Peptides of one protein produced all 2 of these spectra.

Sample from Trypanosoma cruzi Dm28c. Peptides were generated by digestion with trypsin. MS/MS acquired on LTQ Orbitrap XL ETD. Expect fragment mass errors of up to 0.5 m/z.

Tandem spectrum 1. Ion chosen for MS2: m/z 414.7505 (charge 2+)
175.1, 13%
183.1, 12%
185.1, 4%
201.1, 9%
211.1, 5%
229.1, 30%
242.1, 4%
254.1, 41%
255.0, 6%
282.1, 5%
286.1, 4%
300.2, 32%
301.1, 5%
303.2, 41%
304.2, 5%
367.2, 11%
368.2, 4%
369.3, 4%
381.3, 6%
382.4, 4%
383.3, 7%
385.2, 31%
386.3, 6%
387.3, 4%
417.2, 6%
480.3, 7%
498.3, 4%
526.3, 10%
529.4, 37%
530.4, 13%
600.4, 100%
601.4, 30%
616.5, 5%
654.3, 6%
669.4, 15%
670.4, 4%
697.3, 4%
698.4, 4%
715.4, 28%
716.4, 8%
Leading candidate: LS[Formyl]ALIQR
How sure: probable, 85%
Fragment matches: 175.1 y1, 303.2 y2, 529.4 y4, 600.4 y5, 715.4 y6, 229.1 b2, 300.2 b3, 526.3 b5, 654.3 b6, 286.1 y2-NH3, 697.3 y6-H2O, 698.4 y6-NH3, 211.1 b2-H2O, 282.1 b3-H2O, 201.1 a2, 498.3 a5, 530.4 y4+i, 601.4 y5+i, 716.4 y6+i

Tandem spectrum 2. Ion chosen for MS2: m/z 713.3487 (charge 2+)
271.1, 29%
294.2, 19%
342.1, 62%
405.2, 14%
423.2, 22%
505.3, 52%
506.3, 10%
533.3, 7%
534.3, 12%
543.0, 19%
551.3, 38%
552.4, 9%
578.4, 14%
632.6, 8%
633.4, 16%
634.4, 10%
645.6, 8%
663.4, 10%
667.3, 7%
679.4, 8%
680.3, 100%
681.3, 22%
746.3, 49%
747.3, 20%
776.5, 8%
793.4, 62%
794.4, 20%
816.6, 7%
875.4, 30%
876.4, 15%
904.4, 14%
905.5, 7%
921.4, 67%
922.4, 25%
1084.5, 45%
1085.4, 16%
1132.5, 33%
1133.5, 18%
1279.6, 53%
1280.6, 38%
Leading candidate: [Formyl]-ELAYQIEQEFK
How sure: probable, 90%
Fragment matches: 294.2 y2, 423.2 y3, 551.3 y4, 680.3 y5, 793.4 y6, 921.4 y7, 1084.5 y8, 543.0 y8^2, 578.4 y9^2, 271.1 b2, 342.1 b3, 505.3 b4, 633.4 b5, 746.3 b6, 875.4 b7, 1132.5 b9, 1279.6 b10, 405.2 y3-H2O, 533.3 y4-H2O, 663.4 y5-NH3, 904.4 y7-NH3, 506.3 b4+i, 552.4 y4+i, 681.3 y5+i, 747.3 b6+i, 794.4 y6+i, 876.4 b7+i, 905.5 y7-NH3+i, 922.4 y7+i, 1085.4 y8+i, 1133.5 b9+i, 1280.6 b10+i

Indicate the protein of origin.
RNA helicase (TCDM_04204, V5B1V6).

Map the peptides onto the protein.
ELAYQIEQEFK (120-130), LSALIQR (172-178).

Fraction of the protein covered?
Coverage: 18 of 436 residues, 4%.